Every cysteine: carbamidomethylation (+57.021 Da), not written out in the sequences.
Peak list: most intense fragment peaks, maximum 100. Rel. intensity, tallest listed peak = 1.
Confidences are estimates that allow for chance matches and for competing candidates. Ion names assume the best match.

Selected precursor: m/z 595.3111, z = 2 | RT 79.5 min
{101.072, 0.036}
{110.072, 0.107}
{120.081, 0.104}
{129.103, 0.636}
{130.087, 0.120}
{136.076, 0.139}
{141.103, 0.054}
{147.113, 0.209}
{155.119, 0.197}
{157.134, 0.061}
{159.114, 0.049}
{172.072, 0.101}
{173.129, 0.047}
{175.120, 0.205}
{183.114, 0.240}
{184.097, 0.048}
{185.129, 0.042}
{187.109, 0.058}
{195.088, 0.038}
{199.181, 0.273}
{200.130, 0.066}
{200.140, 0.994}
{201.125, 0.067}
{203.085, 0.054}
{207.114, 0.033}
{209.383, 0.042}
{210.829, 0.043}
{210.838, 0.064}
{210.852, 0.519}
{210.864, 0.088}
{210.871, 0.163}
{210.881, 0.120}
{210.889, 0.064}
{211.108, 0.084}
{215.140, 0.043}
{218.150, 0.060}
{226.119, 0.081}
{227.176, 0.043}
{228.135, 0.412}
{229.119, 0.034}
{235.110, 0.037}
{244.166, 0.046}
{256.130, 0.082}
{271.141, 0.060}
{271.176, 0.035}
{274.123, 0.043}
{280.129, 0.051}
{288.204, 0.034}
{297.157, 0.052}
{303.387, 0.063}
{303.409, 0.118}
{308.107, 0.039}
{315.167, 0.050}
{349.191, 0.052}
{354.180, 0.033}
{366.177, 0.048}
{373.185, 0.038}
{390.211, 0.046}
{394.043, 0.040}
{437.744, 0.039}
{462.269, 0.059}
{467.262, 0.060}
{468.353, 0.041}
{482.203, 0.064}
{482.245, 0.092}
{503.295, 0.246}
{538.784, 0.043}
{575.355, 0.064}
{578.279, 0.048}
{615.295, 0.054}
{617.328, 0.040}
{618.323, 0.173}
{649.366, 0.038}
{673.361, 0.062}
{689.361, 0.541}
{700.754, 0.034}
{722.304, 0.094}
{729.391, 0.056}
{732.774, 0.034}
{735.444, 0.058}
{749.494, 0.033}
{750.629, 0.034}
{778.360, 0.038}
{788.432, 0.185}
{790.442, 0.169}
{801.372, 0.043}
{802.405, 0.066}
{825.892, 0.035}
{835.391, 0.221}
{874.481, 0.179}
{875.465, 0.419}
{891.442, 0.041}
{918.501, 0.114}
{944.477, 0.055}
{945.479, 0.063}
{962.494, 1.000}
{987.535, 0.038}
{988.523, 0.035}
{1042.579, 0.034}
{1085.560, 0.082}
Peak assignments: 175.120 is y1 +R, 390.211 is y3 +NT, 503.295 is y4 +L, 618.323 is y5 +D, 689.361 is y6 +A, 788.432 is y7 +V, 875.465 is y8 +S, 962.494 is y9 +S, 228.135 is b2 +NL, 315.167 is b3 +S, 373.185 is y3-NH3, 944.477 is y9-H2O, 211.108 is b2-NH3, 297.157 is b3-H2O, 200.140 is a2, 945.479 is y9-H2O M+1
Rank 1: NLSSVADLNTR - 90%
Modified residues: none
Explained intensity: 39%
Bond coverage: 8 of 10
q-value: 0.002
Observed mass: 1188.608 Da
Termini: one end was not made by the enzyme
Order not fixed by the main ion series: N1-L2, N9-T10

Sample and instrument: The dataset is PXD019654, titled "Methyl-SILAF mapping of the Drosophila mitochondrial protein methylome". The material is from Drosophila melanogaster. Enzyme used for proteolysis: trypsin. Fragmentation | HCD.